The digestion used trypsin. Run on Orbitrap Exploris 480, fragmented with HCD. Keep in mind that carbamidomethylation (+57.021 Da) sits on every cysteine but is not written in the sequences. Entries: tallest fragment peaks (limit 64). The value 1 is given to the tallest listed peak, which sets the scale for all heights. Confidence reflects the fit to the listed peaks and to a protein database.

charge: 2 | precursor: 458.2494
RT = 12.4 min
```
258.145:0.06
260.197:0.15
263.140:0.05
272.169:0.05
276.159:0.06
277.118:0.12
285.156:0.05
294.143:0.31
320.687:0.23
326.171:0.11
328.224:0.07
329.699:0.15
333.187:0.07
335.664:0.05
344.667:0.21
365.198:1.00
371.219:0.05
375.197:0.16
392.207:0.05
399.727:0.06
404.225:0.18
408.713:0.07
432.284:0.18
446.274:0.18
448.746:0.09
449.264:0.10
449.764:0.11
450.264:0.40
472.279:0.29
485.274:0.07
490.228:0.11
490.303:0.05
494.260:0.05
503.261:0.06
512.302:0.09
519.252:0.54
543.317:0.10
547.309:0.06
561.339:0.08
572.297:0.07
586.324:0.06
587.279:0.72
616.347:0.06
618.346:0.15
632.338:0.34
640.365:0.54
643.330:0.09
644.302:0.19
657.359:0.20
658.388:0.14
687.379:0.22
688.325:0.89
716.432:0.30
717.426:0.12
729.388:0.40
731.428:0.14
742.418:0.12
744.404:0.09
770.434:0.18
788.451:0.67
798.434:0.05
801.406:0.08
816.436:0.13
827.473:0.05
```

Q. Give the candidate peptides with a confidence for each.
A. VSPLDASAR, 99%

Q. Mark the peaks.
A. 326.171 -> internal PLD | 333.187 -> y3 | 365.198 -> y7++ | 404.225 -> y4 | 408.713 -> y8++ | 494.260 -> b5-H2O | 519.252 -> y5 | 632.338 -> y6 | 729.388 -> y7
Probably mixed in: KGLADTALK (2+), giving 260.197 -> y2 | 432.284 -> y4 | 485.274 -> b5 | 547.309 -> y5 | 586.324 -> b6 | 618.346 -> y6 | 657.359 -> b7 | 731.428 -> y7 | 788.451 -> y8